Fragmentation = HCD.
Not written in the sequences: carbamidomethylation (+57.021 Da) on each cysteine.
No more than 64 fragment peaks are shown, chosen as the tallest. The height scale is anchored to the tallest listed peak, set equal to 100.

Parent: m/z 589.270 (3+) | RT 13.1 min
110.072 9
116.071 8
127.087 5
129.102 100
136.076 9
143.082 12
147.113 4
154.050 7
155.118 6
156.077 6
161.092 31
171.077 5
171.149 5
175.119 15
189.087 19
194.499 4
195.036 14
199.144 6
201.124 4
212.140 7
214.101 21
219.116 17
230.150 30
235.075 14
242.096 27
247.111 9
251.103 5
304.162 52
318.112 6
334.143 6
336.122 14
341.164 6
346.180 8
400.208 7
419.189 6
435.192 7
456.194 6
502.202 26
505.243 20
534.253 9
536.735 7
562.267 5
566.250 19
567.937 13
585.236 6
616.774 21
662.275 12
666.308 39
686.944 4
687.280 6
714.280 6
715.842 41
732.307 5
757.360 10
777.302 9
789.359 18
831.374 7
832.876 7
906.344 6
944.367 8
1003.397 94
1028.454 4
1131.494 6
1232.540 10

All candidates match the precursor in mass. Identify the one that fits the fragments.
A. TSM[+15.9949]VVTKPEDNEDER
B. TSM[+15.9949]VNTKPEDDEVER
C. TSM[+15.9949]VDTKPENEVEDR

It's A: TSM[+15.9949]VVTKPEDNEDER. Ion types: b and y; matched: 19 for A, 9 for B and 9 for C.

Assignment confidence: 0.99
Explained peaks: 1003.397 -> y8, 304.162 -> y2, 715.842 -> y12++, 666.308 -> y11++, 161.092 -> a2, 230.150 -> internal TK, 502.202 -> y8++, 616.774 -> y10++, 189.087 -> b2, 566.250 -> y9++, 789.359 -> y13++, 219.116 -> internal M[+15.9949]V-CO, 175.119 -> y1, 235.075 -> internal SM[+15.9949], 336.122 -> b3, 567.937 -> prec-CH4SO+++, 662.275 -> y5, 1232.540 -> y10, 757.360 -> y13-CH4SO++, 777.302 -> y6, 247.111 -> internal M[+15.9949]V, 346.180 -> internal M[+15.9949]VV, 435.192 -> b4, 212.140 -> internal TK-H2O, 832.876 -> y14++, 199.144 -> internal VV, 1131.494 -> y9, 318.112 -> b3-H2O, 906.344 -> y7, 334.143 -> internal SM[+15.9949]V, 419.189 -> y3, 171.149 -> internal VV-CO, 171.077 -> b2-H2O, 201.124 -> internal VT